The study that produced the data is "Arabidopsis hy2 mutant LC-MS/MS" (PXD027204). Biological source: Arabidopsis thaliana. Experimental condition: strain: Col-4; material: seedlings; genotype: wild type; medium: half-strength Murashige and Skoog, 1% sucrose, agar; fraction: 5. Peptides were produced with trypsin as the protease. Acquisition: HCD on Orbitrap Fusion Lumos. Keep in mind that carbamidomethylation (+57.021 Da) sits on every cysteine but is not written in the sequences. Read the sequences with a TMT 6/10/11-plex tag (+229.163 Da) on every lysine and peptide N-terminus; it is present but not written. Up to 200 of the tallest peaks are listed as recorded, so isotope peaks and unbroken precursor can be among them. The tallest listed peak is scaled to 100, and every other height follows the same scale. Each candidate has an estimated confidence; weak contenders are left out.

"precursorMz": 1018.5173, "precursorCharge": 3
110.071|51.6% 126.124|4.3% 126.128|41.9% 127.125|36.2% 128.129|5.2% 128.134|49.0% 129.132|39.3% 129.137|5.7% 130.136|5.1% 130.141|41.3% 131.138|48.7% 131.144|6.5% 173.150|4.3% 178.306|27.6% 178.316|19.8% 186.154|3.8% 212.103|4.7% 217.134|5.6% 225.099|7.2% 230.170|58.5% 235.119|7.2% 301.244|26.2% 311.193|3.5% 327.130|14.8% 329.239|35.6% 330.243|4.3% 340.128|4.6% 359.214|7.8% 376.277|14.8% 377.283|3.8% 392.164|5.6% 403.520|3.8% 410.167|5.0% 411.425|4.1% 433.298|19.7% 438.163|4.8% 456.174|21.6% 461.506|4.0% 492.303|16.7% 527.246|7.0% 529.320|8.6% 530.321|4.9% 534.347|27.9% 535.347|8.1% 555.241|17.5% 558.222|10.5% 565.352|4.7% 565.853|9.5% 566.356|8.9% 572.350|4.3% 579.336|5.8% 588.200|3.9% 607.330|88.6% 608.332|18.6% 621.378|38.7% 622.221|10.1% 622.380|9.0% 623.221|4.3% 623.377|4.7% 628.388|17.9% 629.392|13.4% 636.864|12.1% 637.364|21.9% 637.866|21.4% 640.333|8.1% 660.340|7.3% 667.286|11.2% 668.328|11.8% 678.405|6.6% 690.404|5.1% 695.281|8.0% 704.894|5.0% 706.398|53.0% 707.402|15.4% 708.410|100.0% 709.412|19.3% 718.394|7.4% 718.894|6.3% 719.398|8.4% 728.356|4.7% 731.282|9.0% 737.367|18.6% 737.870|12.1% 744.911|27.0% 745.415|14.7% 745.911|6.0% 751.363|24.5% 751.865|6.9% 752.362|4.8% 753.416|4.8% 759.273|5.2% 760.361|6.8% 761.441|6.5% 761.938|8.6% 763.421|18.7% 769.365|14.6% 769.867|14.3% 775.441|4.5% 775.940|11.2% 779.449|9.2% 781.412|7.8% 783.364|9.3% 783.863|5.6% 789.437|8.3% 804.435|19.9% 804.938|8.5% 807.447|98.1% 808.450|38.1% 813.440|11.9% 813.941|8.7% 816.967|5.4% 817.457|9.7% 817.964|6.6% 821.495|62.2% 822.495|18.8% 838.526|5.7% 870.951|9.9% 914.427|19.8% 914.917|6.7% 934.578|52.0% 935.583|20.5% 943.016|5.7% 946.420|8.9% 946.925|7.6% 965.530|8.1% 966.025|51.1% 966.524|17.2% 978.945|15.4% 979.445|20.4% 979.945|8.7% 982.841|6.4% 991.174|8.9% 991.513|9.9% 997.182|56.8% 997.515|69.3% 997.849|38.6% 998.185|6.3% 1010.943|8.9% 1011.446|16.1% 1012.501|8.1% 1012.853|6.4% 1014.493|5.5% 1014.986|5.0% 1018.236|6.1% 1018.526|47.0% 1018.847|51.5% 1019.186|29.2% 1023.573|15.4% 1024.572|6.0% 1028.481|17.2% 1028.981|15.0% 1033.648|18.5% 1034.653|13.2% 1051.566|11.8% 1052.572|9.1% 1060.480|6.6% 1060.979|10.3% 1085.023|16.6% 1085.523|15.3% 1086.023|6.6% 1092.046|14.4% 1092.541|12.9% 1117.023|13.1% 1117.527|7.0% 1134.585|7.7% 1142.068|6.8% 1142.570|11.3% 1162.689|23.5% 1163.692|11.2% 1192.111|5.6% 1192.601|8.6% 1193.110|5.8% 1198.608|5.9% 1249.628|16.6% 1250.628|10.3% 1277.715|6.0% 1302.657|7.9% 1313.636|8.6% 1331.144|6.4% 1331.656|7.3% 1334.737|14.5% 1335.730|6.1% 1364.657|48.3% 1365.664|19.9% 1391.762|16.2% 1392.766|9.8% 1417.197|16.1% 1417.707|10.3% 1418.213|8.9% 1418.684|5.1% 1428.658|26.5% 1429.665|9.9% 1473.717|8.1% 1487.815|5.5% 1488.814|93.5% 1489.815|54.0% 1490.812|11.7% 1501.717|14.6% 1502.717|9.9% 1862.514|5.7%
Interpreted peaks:
| m/z | ion |
|---|---|
| 376.277 | y_1+ +K |
| 433.298 | y_2+ +G |
| 534.347 | y_3+ +T |
| 621.378 | y_4+ +S |
| 311.193 | y_4++ |
| 708.410 | y_5+ +S |
| 821.495 | y_6+ +L |
| 934.578 | y_7+ +L |
| 1033.648 | y_8+ +V |
| 1162.689 | y_9+ +E |
| 1277.715 | y_10+ +D |
| 1334.737 | y_11+ +G |
| 1391.762 | y_12+ +G |
| 1488.814 | y_13+ +P |
| 744.911 | y_13++ |
| 813.440 | y_14++ +H |
| 870.951 | y_15++ +D |
| 329.239 | b_1+ +V |
| 492.303 | b_2+ +Y |
| 607.330 | b_3+ +D |
| 706.398 | b_4+ +V |
| 807.447 | b_5+ +T |
| 1051.566 | b_7+ +PF |
| 1198.608 | b_8+ +M(ox) |
| 1313.636 | b_9+ +D |
| 1428.658 | b_10+ +D |
| 783.364 | b_11++ +H |
| 946.420 | b_15++ |
| 1010.943 | b_16++ +E |
| 1060.480 | b_17++ +V |
| 1117.023 | b_18++ +L |
| 690.404 | y_5-H2O+ |
| 804.435 | y_14-H2O++ |
| 789.437 | b_5-H2O+ |
| 1249.628 | b_9-CH4SO+ |
| 1364.657 | b_10-CH4SO+ |
| 1501.717 | b_11-CH4SO+ |
| 301.244 | a_1+ |
| 579.336 | a_3+ |
| 678.405 | a_4+ |
| 779.449 | a_5+ |
| 1023.573 | a_7+ |
| 997.182 | parent-CH4SO+++ |
| 1012.501 | parent-H2O+++ |
| 212.103 | int(PGG) |
| 235.119 | int(HP) |
| 327.130 | int(PGGD) |
| 392.164 | int(PFM(ox)) |
| 456.174 | int(PGGDE) |
| 555.241 | int(PGGDEV) |
| 622.221 | int(PFM(ox)DD) |
| 759.273 | int(PFM(ox)DDH) |
| 110.071 | imm H |
| 230.170 | whole tag |
| 126.124 | reporter ion |
| 126.128 | reporter ion |
| 127.125 | reporter ion |
| 128.129 | reporter ion |
| 128.134 | reporter ion |
| 129.132 | reporter ion |
| 129.137 | reporter ion |
| 130.136 | reporter ion |
| 130.141 | reporter ion |
| 131.138 | reporter ion |
| 131.144 | reporter ion |
| 330.243 | b_1+ 13C |
| 377.283 | y_1+ 13C |
| 535.347 | y_3+ 13C |
| 608.332 | b_3+ 13C |
| 622.380 | y_4+ 13C |
| 623.221 | int(PFM(ox)DD) 13C |
| 623.377 | y_4+ 13C2 |
| 707.402 | b_4+ 13C |
| 709.412 | y_5+ 13C |
| 745.415 | y_13++ 13C |
| 745.911 | y_13++ 13C2 |
| 783.863 | b_11++ 13C |
| 804.938 | y_14-H2O++ 13C |
| 808.450 | b_5+ 13C |
| 813.941 | y_14++ 13C |
| 822.495 | y_6+ 13C |
| 935.583 | y_7+ 13C |
| 946.925 | b_15++ 13C |
| 997.515 | parent-CH4SO+++ 13C |
| 997.849 | parent-CH4SO+++ 13C2 |
| 998.185 | parent-CH4SO+++ 13C3 |
| 1011.446 | b_16++ 13C |
| 1024.572 | a_7+ 13C |
| 1034.653 | y_8+ 13C |
| 1052.572 | b_7+ 13C |
| 1060.979 | b_17++ 13C |
| 1117.527 | b_18++ 13C |
| 1163.692 | y_9+ 13C |
| 1250.628 | b_9-CH4SO+ 13C |
| 1335.730 | y_11+ 13C |
| 1365.664 | b_10-CH4SO+ 13C |
| 1392.766 | y_12+ 13C |
| 1429.665 | b_10+ 13C |
| 1489.815 | y_13+ 13C |
| 1490.812 | y_13+ 13C2 |
| 1502.717 | b_11-CH4SO+ 13C |
Possible identities:
1. VYDVTPFM(ox)DDHPGGDEVLLSSTGK (99%)
Modified residues: oxidation on M8
Theoretical neutral mass: 3052.5105 Da
From protein: Cytochrome b5 isoform E (CYTB5-E, Q42342)
Organism: Arabidopsis thaliana
Measured neutral mass: 3052.530 Da